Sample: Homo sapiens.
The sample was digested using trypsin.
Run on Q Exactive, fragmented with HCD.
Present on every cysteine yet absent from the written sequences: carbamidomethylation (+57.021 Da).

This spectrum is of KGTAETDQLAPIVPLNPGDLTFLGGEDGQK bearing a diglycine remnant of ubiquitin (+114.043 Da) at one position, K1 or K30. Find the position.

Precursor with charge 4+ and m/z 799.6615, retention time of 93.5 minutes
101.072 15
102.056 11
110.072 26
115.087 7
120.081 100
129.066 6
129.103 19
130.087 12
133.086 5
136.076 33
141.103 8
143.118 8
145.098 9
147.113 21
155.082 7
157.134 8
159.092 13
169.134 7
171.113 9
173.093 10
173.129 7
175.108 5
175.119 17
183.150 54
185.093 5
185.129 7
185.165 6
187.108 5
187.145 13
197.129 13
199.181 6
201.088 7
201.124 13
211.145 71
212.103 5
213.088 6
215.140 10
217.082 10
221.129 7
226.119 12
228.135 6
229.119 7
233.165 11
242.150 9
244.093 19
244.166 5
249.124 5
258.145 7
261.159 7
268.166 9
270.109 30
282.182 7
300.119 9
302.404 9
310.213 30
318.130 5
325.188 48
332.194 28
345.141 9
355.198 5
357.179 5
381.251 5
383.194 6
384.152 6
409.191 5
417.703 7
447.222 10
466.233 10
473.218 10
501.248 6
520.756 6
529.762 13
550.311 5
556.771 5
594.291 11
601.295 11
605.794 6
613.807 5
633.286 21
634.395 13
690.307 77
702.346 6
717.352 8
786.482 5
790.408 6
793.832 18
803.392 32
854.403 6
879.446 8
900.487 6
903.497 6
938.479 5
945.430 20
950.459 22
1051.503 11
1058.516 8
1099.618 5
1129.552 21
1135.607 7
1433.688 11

Answer: K1 (K(gg)GTAETDQLAPIVPLNPGDLTFLGGEDGQK). ion(s): y3 at 332.194, y8 at 803.392 and y9 at 950.459 | fits: K1 | does not fit: K30.

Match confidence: 99%
Annotation:
| m/z | ion |
|---|---|
| 147.113 | y1 |
| 332.194 | y3 |
| 447.222 | y4 |
| 633.286 | y6 |
| 690.307 | y7 |
| 803.392 | y8 |
| 950.459 | y9 |
| 1051.503 | y10 |
| 1433.688 | y14 |
| 717.352 | y14++ |
| 879.446 | y17++ |
| 601.295 | b5 |
| 702.346 | b6 |
| 409.191 | b7++ |
| 945.430 | b8 |
| 473.218 | b8++ |
| 1058.516 | b9 |
| 529.762 | b9++ |
| 1129.552 | b10 |
| 613.807 | b11++ |
| 129.103 | y1-H2O |
| 130.087 | y1-NH3 |
| 258.145 | y2-NH3 |
| 520.756 | b9-H2O++ |
| 556.771 | b10-NH3++ |
| 228.135 | LGG internal |
| 244.093 | GGE internal |
| 270.109 | PGD internal |
| 282.182 | LAP internal |
| 310.213 | PIV internal |
| 325.188 | PLN internal |
| 345.141 | TDQ internal |
| 357.179 | DQL internal |
| 381.251 | APIV internal |
| 383.194 | PGDL internal |
| 384.152 | NPGD internal |
| 594.291 | PLNPGD internal |
| 634.395 | PIVPLN internal |
| 101.072 | Q immonium |
| 102.056 | E immonium |
| 120.081 | F immonium |